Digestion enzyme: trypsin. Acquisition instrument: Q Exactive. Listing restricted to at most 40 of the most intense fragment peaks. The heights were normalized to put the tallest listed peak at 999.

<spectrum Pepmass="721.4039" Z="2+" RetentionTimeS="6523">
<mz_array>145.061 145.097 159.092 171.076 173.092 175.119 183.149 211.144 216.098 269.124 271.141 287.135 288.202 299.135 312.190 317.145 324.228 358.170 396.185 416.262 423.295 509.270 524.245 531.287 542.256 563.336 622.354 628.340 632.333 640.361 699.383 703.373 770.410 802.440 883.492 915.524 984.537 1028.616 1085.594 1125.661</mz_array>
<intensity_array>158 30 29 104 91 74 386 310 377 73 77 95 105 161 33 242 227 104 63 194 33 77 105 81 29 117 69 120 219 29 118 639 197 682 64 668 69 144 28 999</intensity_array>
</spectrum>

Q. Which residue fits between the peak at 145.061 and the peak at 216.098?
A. Here the gap is 71.037, a match for alanine (A) with its residue mass of 71.037.

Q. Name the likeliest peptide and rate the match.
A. SGATPILVATDVAAR
Match probability: 0.99

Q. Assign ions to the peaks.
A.
- 145.06: b2
- 145.10: AT-CO internal
- 173.09: AT internal
- 175.12: y1
- 183.15: PI-CO internal
- 211.14: PI internal
- 216.10: b3
- 299.14: b4-H2O
- 312.19: TPI internal
- 317.15: b4
- 324.23: PIL internal
- 396.19: b5-H2O
- 416.26: y4
- 423.30: PILV internal
- 509.27: b6-H2O
- 531.29: y5
- 563.34: y11^2+
- 622.35: b7-H2O
- 632.33: y6
- 640.36: b7
- 703.37: y7
- 802.44: y8
- 915.52: y9
- 1028.62: y10
- 1125.66: y11

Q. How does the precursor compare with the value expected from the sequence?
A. The deviation from the calculated m/z of 721.4041 is -0.3 ppm.